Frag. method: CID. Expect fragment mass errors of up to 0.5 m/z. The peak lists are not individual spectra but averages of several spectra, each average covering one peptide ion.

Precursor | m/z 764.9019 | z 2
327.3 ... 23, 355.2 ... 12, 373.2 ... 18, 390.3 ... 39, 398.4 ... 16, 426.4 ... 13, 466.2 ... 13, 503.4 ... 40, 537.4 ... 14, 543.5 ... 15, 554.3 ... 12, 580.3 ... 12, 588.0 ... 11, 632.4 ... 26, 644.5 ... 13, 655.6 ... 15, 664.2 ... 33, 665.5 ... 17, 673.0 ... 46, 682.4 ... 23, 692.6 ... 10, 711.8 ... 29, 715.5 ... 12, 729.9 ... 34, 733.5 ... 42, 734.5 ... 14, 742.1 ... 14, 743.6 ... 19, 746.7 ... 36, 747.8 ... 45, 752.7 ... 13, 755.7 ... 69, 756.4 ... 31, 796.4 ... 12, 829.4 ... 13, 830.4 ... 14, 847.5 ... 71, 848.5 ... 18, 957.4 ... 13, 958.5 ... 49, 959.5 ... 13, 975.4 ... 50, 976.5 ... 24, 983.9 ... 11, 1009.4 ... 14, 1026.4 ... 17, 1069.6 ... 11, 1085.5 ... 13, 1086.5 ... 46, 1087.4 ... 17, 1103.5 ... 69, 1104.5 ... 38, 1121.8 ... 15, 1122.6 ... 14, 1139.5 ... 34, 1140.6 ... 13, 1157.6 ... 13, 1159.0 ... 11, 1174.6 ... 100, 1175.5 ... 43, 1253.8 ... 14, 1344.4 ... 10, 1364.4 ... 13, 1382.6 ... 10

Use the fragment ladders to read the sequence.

Precursor (2+) at m/z 764.9019: neutral mass 1527.789 Da.

The y series is read from the C-terminus and starts from water plus a proton (19.018):
y ion 390.3: +371.3 = a gap, not read here
y ion 503.4: +113.1 = L/I
y ion 632.4: +129.0 = E
y ion 733.5: +101.1 = T
y ion 847.5: +114.0 = N
y ion 975.4: +127.9 = K/Q
y ion 1103.5: +128.1 = K/Q
y ion 1174.6: +71.1 = A
Last y ion to MH+: 354.2 = a gap, not read here

b fragments, read from the N-terminus, starting with one proton (1.007):
b ion 355.2: +354.2 = a gap, not read here
b ion 426.4: +71.2 = A
b ion 554.3: +127.9 = K/Q
b ion 682.4: +128.1 = K/Q
b ion 796.4: +114.0 = N
b ion 1026.4: +230.0 = a gap that may be D + D, or E + T, or M + V (this step gives no order)
b ion 1139.5: +113.1 = L/I
b ion 1253.8: +114.3 = N
b ion 1382.6: +128.8 = E
Beyond the last b ion, up to the whole peptide (MH+, less water): 128.2 = K/Q

Combined: [354.2 Da]A(K/Q)(K/Q)NTELNE(K/Q). These steps give only the mass of each gap. Read L as L or I.

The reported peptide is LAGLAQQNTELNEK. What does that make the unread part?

LAGL accounts for the 354.2 gap (calc. 354.227).
Whole peptide: calculated 1527.789 Da, measured 1527.789.

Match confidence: secure, 99%
Assignments: 390.3 = y3 | 503.4 = y4 | 632.4 = y5 | 733.5 = y6 | 847.5 = y7 | 975.4 = y8 | 1103.5 = y9 | 1174.6 = y10 | 588.0 = y10(2+) | 644.5 = y11(2+) | 673.0 = y12(2+) | 355.2 = b4 | 426.4 = b5 | 554.3 = b6 | 682.4 = b7 | 796.4 = b8 | 1026.4 = b10 | 1139.5 = b11 | 1253.8 = b12 | 1382.6 = b13 | 373.2 = y3-NH3 | 715.5 = y6-H2O | 829.4 = y7-H2O | 830.4 = y7-NH3 | 1085.5 = y9-H2O | 1157.6 = y10-NH3 | 537.4 = b6-NH3 | 665.5 = b7-NH3 | 327.3 = a4 | 398.4 = a5 | 755.7 = p-H2O(2+) | 734.5 = y6 isotope | 848.5 = y7 isotope | 976.5 = y8 isotope | 1104.5 = y9 isotope | 1140.6 = b11 isotope | 1175.5 = y10 isotope